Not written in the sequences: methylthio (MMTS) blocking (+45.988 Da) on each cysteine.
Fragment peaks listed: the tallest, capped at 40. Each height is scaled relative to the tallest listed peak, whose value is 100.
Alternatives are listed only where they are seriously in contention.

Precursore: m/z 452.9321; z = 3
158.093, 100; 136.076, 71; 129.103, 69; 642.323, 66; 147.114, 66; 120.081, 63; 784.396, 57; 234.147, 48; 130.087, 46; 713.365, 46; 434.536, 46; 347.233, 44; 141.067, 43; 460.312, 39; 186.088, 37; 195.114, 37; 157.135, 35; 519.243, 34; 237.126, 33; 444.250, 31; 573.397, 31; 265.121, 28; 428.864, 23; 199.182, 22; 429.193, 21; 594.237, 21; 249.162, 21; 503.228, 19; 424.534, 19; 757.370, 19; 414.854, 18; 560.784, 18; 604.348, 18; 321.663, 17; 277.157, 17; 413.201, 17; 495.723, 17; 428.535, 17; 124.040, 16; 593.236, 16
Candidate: IRQEDAALLLSK (0.99)
PTMs: none; Formula: C59H105N17O19; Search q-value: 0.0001; Species: Saccharomyces cerevisiae; Order taken from the database: I1-D5
Fragment annotation: {"147.114": "y1", "234.147": "y2", "347.233": "y3", "460.312": "y4", "573.397": "y5", "642.323": "b5", "321.663": "b5++", "713.365": "b6", "784.396": "b7", "129.103": "y1-H2O", "130.087": "y1-NH3"}

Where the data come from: Taxonomy: Saccharomyces cerevisiae. Recorded for this sample: material: mitochondria; method: Orbitrap Exploris 480, DDA positive mode. Proteolysis: trypsin.